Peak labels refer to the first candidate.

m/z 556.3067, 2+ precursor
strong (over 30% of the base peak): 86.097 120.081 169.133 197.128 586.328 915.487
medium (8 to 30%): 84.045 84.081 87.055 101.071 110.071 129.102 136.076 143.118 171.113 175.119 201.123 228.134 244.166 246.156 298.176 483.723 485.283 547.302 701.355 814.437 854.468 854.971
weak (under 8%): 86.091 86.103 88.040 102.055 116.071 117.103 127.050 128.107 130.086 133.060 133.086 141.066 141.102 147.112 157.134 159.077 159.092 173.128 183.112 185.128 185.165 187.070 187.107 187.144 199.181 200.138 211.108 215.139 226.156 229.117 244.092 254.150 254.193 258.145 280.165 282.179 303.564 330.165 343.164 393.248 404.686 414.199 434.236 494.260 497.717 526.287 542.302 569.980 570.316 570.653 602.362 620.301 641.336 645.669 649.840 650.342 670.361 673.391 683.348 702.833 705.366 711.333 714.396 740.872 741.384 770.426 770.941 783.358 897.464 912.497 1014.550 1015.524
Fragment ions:
175.12	y1 +R
485.28	y4 +PVN
586.33	y5 +T
701.36	y6 +D
814.44	y7 +L
915.49	y8 +T
1014.55	y9 +V
197.13	b2 +PV
298.18	b3 +T
526.29	b5 +LD
683.35	y6-H2O
280.17	b3-H2O
393.25	b4-H2O
169.13	a2
547.30	p-H2O 2+
173.13	internal VT-CO
183.11	internal VT-H2O
187.14	internal TL-CO
201.12	internal VT
215.14	internal TL
229.12	internal LD
330.17	internal TLD
86.10	imm. L/I
87.06	imm. N
88.04	imm. D
Interpretation: PVTLDTPVNR
How sure: confident
PTMs: none | Backbone bonds with an ion: 7 of 9 | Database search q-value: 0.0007 | Protein: Dihydropteridine reductase (QDPR, Q3T0Z7) | Organism: Bos taurus | Neutral mass: 1110.599 Da | Order taken from the database: P7-N9

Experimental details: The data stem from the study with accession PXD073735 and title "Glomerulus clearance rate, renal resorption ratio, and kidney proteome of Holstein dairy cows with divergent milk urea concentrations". The sample was sourced from Bos taurus. Recorded for this sample: strain: German Holstein; material: kidney cortex and medulla; medium: total mixed ration, 15% crude protein. Proteins were digested with trypsin. Tandem mass spectra were obtained on Q Exactive HF.